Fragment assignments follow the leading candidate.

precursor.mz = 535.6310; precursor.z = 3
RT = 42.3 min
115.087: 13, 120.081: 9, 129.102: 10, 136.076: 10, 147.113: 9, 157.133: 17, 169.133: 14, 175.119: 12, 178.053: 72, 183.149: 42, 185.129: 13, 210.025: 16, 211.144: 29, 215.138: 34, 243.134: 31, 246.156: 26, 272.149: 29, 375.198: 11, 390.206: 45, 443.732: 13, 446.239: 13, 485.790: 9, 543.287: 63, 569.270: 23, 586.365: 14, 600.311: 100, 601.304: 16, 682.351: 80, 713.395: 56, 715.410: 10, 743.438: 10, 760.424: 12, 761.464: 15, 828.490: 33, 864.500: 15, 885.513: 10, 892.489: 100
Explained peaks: y6 (600.311); b8 (892.489); b6 (682.351); y5 (543.287); y7 (713.395); b7(2+) (390.206); LP-CO internal (183.149); EL-CO internal (215.138); EL internal (243.134); LP internal (211.144); y5(2+) (272.149); y2 (246.156); b5 (569.270); a8 (864.500); y4 (446.239); y1 (175.119); y3 (375.198)
Best match: ADRPELPLLGPAEAR
Probability correct: 0.99
Theoretical neutral mass: 1603.8682 Da | Error: +1.8 ppm | Intensity explained: 69% | Bonds covered: 10 of 14 | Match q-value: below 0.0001 | From protein: Hercynine oxygenase (egtB, A0A9R0NZJ7) | Taxon: Amycolatopsis mediterranei | Precursor neutral mass: 1603.871 Da | Order not fixed by the main ion series: A1-E5

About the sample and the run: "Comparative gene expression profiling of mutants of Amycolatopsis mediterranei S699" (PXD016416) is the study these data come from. Sample source (organism): Amycolatopsis mediterranei S699. Conditions of this sample: material: cells. Proteins were subjected to digestion with trypsin. The mass spectrometer used for acquisition was Q Exactive.